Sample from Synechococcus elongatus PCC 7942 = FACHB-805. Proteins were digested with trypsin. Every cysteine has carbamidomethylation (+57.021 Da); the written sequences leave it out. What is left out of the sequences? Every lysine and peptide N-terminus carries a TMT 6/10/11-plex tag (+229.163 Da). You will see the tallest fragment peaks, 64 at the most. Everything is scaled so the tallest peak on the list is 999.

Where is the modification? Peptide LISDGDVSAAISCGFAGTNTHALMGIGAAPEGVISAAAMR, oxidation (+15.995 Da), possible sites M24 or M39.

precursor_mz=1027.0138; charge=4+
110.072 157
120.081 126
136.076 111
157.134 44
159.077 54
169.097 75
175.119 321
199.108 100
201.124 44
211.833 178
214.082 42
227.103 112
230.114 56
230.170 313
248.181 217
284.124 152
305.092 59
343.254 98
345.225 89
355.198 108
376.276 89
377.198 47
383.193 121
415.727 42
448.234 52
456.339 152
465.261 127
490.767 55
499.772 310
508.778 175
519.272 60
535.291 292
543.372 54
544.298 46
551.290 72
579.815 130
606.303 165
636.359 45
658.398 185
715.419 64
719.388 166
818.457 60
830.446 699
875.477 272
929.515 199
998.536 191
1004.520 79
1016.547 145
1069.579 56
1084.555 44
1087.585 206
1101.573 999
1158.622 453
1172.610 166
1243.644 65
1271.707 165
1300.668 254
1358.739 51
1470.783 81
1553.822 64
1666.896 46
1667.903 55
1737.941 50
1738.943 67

Answer: M24 (LISDGDVSAAISCGFAGTNTHALM[+15.9949]GIGAAPEGVISAAAMR). There is a fit between y9 at 875.477, y11 at 1101.573 and y14 at 1300.668 and M24, and none between y9 at 875.477, y11 at 1101.573 and y14 at 1300.668 and M39.

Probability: 99%
Matched peaks: 175.119 y1 | 377.198 y3 | 448.234 y4 | 519.272 y5 | 606.303 y6 | 719.388 y7 | 818.457 y8 | 875.477 y9 | 1004.520 y10 | 1101.573 y11 | 551.290 y11^2 | 1172.610 y12 | 1243.644 y13 | 1300.668 y14 | 1470.783 y16 | 343.254 b1 | 456.339 b2 | 543.372 b3 | 658.398 b4 | 715.419 b5 | 830.446 b6 | 929.515 b7 | 1016.547 b8 | 1087.585 b9 | 1158.622 b10 | 1271.707 b11 | 1358.739 b12 | 1084.555 y11-17 | 1666.896 y18-64 | 1737.941 y19-64 | 998.536 b8-18 | 1069.579 b9-18 | 159.077 int(SA) | 169.097 int(AP) | 199.108 int(PE-28) | 201.124 int(IS) | 227.103 int(PE) | 230.114 int(SAA) | 284.124 int(PEG) | 305.092 int(SCG) | 383.193 int(PEGV) | 110.072 H immonium | 120.081 F immonium | 230.170 cleaved tag | 1667.903 y18-64+i | 1738.943 y19-64+i